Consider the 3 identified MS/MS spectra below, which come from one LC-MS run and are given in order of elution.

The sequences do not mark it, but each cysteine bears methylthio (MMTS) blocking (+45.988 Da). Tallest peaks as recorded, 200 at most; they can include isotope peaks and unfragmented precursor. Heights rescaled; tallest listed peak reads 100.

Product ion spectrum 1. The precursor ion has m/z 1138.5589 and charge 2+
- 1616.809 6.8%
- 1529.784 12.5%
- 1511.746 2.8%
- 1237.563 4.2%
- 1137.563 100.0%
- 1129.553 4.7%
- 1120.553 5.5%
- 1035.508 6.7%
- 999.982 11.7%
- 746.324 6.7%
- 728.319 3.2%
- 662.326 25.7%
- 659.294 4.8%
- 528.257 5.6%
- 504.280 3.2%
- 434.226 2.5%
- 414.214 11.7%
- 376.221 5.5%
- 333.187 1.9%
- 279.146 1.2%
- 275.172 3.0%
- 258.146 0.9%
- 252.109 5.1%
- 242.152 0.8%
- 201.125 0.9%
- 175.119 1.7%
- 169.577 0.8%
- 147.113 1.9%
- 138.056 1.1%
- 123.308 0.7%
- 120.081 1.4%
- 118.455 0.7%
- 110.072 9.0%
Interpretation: YIHNMSPTGGTNINSALQTGAK isolated at M+1 (probable, 90%)
Molecular formula: C96H155N29O33S; Share of listed intensity explained: 38%; Bond coverage: 9 of 21; Protein: Inter-alpha-trypsin inhibitor heavy chain 5 (ITIH5, A0A8V0XQ82); Protein positions: 355-376; Taxon: Gallus gallus; Observed mass: 2275.103 Da (M+1 peak)
Annotated peaks: y1 (147.11) | y3 (275.17) | y4 (376.22) | y5 (504.28) | y16 (1529.78) | y17 (1616.81) | y20^2 (999.98) | b3 (414.21) | b4 (528.26) | b5 (659.29) | b6 (746.32) | y2-NH3 (201.13) | y3-NH3 (258.15) | b6-H2O (728.32) | precursor-NH3^2 (1129.55) | int. LQ (242.15) | int. HN (252.11) | imm H (110.07)

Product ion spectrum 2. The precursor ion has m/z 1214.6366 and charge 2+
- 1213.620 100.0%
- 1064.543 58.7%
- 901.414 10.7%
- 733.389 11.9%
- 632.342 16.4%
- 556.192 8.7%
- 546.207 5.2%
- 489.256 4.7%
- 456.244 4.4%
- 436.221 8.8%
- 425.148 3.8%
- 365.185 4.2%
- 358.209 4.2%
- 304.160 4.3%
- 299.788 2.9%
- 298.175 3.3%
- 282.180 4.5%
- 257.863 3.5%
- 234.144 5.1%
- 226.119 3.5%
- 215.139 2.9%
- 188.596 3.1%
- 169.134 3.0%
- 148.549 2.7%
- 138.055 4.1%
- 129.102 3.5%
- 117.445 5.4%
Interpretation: VSIPSSGPEMSKPQVAVTPVAMSK isolated at M+1 (probable, 90%)
Molecular formula: C105H179N27O34S2; Share of listed intensity explained: 41%; Bond coverage: 6 of 23; Protein: Polyadenylate-binding protein-interacting protein 1 (PAIP1, A0A8V0YQX8); Protein positions: 89-112; Taxon: Gallus gallus; Observed mass: 2427.259 Da (M+1 peak)
Annotated peaks: y2 (234.14) | y3 (365.19) | y4 (436.22) | y6 (632.34) | y7 (733.39) | y21^2 (1064.54) | y1-H2O (129.10) | b3-H2O (282.18) | int. PQ (226.12) | int. SIP (298.18)

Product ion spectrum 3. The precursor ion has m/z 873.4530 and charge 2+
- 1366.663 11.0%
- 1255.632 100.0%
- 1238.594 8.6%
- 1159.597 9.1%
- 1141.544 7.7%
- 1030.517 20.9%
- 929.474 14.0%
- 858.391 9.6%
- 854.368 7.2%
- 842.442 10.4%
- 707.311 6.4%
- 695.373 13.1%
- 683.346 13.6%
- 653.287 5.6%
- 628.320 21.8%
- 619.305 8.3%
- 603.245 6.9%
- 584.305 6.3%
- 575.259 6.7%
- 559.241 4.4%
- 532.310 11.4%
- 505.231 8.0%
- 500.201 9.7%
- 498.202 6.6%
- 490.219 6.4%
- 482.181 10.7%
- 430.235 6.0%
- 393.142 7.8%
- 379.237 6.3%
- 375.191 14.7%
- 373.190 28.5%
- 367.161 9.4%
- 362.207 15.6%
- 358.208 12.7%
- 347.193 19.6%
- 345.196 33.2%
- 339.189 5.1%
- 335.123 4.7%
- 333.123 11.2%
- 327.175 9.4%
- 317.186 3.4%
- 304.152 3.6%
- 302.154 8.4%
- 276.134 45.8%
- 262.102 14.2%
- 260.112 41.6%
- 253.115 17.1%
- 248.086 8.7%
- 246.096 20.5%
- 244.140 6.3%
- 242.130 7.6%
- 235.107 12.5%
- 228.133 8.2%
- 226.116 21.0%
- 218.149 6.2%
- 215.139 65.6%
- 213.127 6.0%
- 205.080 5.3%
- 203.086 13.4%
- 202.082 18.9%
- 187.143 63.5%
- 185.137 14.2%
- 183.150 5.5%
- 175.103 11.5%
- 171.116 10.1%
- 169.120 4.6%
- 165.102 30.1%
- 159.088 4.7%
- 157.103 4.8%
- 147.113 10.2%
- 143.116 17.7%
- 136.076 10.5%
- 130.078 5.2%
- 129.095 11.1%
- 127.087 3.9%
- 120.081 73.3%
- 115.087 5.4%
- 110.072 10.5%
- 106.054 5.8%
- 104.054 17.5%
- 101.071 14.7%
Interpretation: TLFQPQTSFYSNLAK isolated at M+1 (confident, 99%)
Molecular formula: C81H121N19O24; Share of listed intensity explained: 50%; Bond coverage: 10 of 14; Protein: SEC24 homolog C, COPII coat complex component (SEC24C, A0A3Q2UGR5); Protein positions: 719-733; Taxon: Gallus gallus; Observed mass: 1744.891 Da (M+1 peak)
Annotated peaks: y1 (147.11) | y2 (218.15) | y5 (532.31) | y6 (695.37) | y7 (842.44) | y8 (929.47) | y9 (1030.52) | y11 (1255.63) | y11^2 (628.32) | b2 (215.14) | b3 (362.21) | y10-NH3 (1141.54) | y12-NH3 (1366.66) | y12-H2O^2 (683.35) | a2 (187.14) | int. SN (202.08) | int. NL (228.13) | int. SF (235.11) | int. FQ (276.13) | int. FQP (373.19) | imm Q (101.07) | imm F (120.08) | imm Y (136.08)

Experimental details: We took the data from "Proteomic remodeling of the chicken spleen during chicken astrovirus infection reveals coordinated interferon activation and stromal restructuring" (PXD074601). Sampled organism(s): Gallus gallus. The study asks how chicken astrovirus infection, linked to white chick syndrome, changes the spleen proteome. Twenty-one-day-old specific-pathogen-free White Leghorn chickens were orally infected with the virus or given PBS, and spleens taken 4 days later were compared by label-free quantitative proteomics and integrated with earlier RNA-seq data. Sample conditions: strain: specific-pathogen-free White Leghorn; material: spleen; time: 4 days post-infection. Cleavage enzyme: trypsin. Instrument used: Q Exactive.